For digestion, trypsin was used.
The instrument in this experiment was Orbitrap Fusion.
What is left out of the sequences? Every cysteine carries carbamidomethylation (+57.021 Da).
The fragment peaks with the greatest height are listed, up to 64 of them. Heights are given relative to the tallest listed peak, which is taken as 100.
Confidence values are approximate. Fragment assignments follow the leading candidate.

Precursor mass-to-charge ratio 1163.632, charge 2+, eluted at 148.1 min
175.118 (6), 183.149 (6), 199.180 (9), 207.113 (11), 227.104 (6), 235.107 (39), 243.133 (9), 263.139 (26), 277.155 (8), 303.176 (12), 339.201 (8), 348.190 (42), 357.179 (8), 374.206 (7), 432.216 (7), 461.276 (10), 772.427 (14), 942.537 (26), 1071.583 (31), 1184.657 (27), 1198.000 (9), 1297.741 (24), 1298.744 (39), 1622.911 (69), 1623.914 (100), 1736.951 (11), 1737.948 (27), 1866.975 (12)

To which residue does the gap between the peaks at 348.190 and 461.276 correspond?
For a gap of 113.086, the match is leucine or isoleucine (L/I), with residue mass 113.084.

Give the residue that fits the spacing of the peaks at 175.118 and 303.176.
A gap of 128.058 fits glutamine (Q), residue mass 128.059.

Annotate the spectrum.
175.12: y1
207.11: a2
227.10: internal-PE
235.11: b2
243.13: internal-LE
277.16: internal-YL
303.18: y2
348.19: b3
432.22: y3
461.28: b4
772.43: y6
942.54: y8
1071.58: y9
1184.66: y10
1297.74: y11
1622.91: y14
1623.91: y14 M+1
1736.95: y15

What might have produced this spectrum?
#1 AYLLENPEVIIEAVNLLEQR, probability 0.99

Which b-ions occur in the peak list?
b2, b3 and b4.

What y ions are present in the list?
y1, y2, y3, y6, y8, y9, y10, y11, y14 and y15.

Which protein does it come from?
27 kDa outer membrane protein, putative (SPO2591, Q5LQA2, Ruegeria pomeroyi), residues 42 to 61.

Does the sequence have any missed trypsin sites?
No site was missed.